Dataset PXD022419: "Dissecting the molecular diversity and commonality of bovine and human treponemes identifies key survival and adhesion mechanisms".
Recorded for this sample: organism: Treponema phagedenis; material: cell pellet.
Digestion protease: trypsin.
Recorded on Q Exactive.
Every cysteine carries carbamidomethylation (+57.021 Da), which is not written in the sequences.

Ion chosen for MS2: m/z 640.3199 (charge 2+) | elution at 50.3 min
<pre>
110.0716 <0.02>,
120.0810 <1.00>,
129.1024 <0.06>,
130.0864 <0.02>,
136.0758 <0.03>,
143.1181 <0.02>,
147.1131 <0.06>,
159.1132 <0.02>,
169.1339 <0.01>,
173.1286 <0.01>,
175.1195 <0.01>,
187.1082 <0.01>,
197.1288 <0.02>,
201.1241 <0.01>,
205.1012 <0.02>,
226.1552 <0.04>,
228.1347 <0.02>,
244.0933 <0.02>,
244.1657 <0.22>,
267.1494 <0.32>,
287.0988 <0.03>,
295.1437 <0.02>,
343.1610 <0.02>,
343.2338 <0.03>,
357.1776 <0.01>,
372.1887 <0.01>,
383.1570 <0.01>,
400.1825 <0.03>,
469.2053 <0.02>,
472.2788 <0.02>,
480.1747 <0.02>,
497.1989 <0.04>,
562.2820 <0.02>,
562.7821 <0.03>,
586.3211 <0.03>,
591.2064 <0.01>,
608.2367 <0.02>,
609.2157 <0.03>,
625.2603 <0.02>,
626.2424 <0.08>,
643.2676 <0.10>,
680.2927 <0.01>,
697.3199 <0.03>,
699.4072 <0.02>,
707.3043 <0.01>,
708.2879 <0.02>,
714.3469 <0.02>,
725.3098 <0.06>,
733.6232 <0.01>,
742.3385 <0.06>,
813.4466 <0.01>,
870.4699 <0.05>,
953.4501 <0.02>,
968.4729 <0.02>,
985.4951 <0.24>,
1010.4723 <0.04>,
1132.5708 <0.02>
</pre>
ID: FFN(+0.98)GNLNEVPK
Match probability: 99%
Competing matches: none
PTMs: deamidation on N3; Molecular formula: C59H86N14O18; Calculated monoisotopic mass: 1278.6245 Da; Mass error: +0.6 ppm; Bonds covered: 10 of 10; Protein: Glucosamine-6-phosphate deaminase (nagB, A0A0B7GPS1); Position in protein: 173-183; Observed mass: 1278.625 Da; Residues whose order the peaks leave open: none
Interpreted peaks: 147.11 is y1 | 244.17 is y2 | 343.23 is y3 | 472.28 is y4 | 586.32 is y5 | 699.41 is y6 | 813.45 is y7 | 870.47 is y8 | 985.50 is y9 | 1132.57 is y10 | 295.14 is b2 | 129.10 is y1-H2O | 130.09 is y1-NH3 | 226.16 is y2-H2O | 968.47 is y9-NH3 | 267.15 is a2 | 169.13 is VP-CO internal | 197.13 is VP internal | 228.13 is NL internal | 244.09 is NE internal | 287.10 is N(+0.98)GN internal | 343.16 is NEV internal | 357.18 is LNE internal | 400.18 is N(+0.98)GNL internal | 120.08 is immonium F